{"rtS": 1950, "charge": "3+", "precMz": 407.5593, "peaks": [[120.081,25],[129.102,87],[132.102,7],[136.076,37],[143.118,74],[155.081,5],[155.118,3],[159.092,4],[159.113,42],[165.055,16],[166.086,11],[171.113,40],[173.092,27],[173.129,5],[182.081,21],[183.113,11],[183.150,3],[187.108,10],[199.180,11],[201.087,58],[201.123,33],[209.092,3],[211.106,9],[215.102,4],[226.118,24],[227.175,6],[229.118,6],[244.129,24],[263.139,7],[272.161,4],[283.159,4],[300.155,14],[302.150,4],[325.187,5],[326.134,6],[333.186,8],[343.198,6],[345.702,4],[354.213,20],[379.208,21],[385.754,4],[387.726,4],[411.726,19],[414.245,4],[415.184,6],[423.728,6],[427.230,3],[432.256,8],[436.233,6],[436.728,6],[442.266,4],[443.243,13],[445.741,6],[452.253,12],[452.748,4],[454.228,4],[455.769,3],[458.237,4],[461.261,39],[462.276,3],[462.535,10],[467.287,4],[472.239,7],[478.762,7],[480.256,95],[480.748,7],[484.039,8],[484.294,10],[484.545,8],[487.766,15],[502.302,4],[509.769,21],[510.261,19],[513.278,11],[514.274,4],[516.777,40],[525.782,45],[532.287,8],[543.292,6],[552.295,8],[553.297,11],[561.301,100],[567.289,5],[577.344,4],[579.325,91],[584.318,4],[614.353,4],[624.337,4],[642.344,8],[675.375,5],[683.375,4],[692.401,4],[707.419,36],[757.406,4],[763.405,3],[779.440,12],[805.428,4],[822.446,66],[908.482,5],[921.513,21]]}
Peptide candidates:
- VAEVDKVTGRF [very high, 99%]
Modifications: none; Calculated mass: 1219.6561 Da; Error: -0.0 ppm; Matched intensity: 64%; Cleavages seen: 9 of 10; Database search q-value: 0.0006; Source protein: Small ribosomal subunit protein eS21 (RPS21, P63220); Taxon: Homo sapiens; Specificity: one end was not made by the enzyme
Fragment assignments: y10²⁺ at 561.301, y4 at 480.256, y5 at 579.325, a2 at 143.118, y7 at 822.446, int AE at 201.087, y9²⁺ at 525.782, b2 at 171.113, y9-H2O²⁺ at 516.777, y8²⁺ at 461.261, y6 at 707.419, int VT at 201.123, int AE-CO at 173.092, imm F at 120.081, int DK at 244.129, y3 at 379.208, y8 at 921.513, y6²⁺ at 354.213, y7²⁺ at 411.726, b3 at 300.155, y8-H2O²⁺ at 452.253, y1 at 166.086, int VT-H2O at 183.113, int VD-CO at 187.108, int EV-H2O at 211.106, b6 at 642.344, y10-H2O²⁺ at 552.295, int EVDK at 472.239, int AEVD at 415.184, int EV at 229.118, int VDK at 343.198, int VT-CO at 173.129, int VD at 215.102, a3 at 272.161, y8-NH3²⁺ at 452.748, b6-H2O at 624.337, y6-NH3²⁺ at 345.702, a6 at 614.353, int VTGR at 414.245, int VDKV at 442.266

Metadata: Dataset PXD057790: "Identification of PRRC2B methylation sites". Source organism: Homo sapiens. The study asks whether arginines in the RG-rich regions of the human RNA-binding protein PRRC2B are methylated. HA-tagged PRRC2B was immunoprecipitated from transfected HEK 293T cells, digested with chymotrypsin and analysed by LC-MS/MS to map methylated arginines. Sample conditions: strain: HEK 293T; extract: chymotrypsin digest. For digestion, chymotrypsin was used. Fragment spectra were generated by HCD and measured on Q Exactive.